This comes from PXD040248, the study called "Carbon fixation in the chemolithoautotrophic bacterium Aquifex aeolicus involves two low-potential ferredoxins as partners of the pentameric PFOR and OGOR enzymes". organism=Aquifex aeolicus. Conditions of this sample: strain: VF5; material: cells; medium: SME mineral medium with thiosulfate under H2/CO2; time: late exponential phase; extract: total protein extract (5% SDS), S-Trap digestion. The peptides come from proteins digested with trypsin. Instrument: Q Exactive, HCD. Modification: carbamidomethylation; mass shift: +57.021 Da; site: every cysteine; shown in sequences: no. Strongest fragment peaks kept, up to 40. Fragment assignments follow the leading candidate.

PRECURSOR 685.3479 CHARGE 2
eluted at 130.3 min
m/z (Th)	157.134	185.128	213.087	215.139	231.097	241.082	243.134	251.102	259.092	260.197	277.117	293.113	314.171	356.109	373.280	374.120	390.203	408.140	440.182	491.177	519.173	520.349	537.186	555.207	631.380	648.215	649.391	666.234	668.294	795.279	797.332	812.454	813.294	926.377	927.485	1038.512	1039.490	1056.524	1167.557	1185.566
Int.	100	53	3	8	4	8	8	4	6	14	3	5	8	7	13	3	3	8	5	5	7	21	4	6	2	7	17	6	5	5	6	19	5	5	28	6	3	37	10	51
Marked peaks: {"a2": 157.134, "b2": 185.128, "y9": 1185.566, "y8": 1056.524, "y7": 927.485, "y4": 520.349, "y6": 812.454, "y5": 649.391, "y2": 260.197, "y3": 373.280, "y9-H2O": 1167.557, "EE-H2O internal": 241.082, "LE-CO internal": 215.139, "EDY internal": 408.140, "b3": 314.171, "LE internal": 243.134, "EED-H2O internal": 356.109, "y8-H2O": 1038.512, "EE internal": 259.092, "DYEF internal": 555.207, "YE internal": 293.113, "YEF internal": 440.182, "EE-CO internal": 231.097, "EEDY internal": 537.186, "y8-NH3": 1039.490, "EFL internal": 390.203, "EED internal": 374.120, "EF internal": 277.117, "y5-H2O": 631.380}
Suggested sequence: ALEEDYEFLLK (confident, 99%)
Mods: none | Monoisotopic mass: 1368.6813 Da | Precursor error: -0.0 ppm | Explained intensity: 89% | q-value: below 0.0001 | Observed mass: 1368.681 Da | Residues the ladder does not order: A1-L2, L10-K11